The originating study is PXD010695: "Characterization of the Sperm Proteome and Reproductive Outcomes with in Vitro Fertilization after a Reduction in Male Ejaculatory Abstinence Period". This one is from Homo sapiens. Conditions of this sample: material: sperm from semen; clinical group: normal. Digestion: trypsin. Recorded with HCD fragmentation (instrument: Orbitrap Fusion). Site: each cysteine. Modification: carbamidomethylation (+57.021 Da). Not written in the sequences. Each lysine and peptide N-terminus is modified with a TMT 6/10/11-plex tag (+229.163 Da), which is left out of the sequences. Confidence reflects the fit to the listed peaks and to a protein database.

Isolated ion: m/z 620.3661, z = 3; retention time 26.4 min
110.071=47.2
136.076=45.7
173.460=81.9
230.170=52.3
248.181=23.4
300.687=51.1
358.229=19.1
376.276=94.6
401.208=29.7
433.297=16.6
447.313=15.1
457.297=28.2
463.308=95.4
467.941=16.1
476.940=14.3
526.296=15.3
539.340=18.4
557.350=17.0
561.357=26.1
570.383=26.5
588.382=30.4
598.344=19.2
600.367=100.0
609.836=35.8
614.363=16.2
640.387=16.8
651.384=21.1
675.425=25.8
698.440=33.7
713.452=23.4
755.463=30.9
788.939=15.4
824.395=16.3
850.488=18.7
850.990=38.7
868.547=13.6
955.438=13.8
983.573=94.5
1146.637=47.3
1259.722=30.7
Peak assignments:
y1	376.276
y2	463.308
y3	600.367
y3²⁺	300.687
y4	713.452
b1	358.229
b2	457.297
b3	570.383
b4	698.440
b5	755.463
b6	868.547
b7	983.573
b8	1146.637
b9	1259.722
p-H2O³⁺	614.363
imm(H)	110.071
imm(Y)	136.076
intact tag	230.170
Possible peptides:
1) QVLQGLDYLHSK, 99%
Formula: C79[13C]8H141N19[15N]2O23; Theoretical neutral mass: 1858.0718 Da; Precursor mass error: +2.5 ppm; Cleavages seen: 11 of 11; Order not fixed by the main ion series: none